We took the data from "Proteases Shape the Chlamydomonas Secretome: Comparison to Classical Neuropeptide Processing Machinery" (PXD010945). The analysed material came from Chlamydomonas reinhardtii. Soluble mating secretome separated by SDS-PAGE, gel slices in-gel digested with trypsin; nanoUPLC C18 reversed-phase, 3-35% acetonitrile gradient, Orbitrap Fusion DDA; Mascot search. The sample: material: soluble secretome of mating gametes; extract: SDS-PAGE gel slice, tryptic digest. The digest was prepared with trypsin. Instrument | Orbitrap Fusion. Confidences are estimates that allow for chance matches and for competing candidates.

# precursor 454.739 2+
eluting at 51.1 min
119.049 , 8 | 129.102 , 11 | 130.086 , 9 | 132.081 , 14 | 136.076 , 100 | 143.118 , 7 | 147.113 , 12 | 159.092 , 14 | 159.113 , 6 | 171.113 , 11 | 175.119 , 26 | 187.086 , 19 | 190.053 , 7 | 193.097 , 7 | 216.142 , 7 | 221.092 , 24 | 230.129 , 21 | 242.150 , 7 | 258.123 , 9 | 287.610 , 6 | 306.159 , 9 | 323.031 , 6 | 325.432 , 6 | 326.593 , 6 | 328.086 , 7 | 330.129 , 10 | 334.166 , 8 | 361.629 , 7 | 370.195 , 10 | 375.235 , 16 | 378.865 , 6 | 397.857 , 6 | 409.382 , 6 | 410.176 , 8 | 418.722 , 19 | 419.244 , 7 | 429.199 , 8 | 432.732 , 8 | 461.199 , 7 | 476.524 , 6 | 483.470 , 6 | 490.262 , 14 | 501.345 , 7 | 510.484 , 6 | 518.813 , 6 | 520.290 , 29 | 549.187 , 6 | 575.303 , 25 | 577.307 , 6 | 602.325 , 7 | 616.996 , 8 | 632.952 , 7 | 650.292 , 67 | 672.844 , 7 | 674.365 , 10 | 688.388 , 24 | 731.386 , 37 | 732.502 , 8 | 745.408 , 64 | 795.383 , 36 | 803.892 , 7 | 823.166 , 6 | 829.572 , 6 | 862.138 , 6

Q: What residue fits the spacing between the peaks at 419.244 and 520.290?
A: For a gap of 101.046, the match is threonine (T), with residue mass 101.048.

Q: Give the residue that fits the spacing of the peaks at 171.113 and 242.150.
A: The spacing of 71.037 matches alanine (A), whose residue mass is 71.037.

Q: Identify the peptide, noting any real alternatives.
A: LGAM[Oxidation]TLMR (prob. 0.99)

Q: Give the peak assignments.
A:
y(7)-CH4SO: 731.386
y(7): 795.383
y(4): 520.290
y(1): 175.119
b(2): 171.113
y(6)-CH4SO: 674.365
y(2): 306.159
y(5)^2+: 334.166
y(3): 419.244
b(3): 242.150
a(2): 143.118

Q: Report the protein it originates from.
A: Arginine biosynthesis bifunctional protein ArgJ, chloroplastic (CHLRE_16g694850v5, A0A2K3CSB8), residues 398 to 405.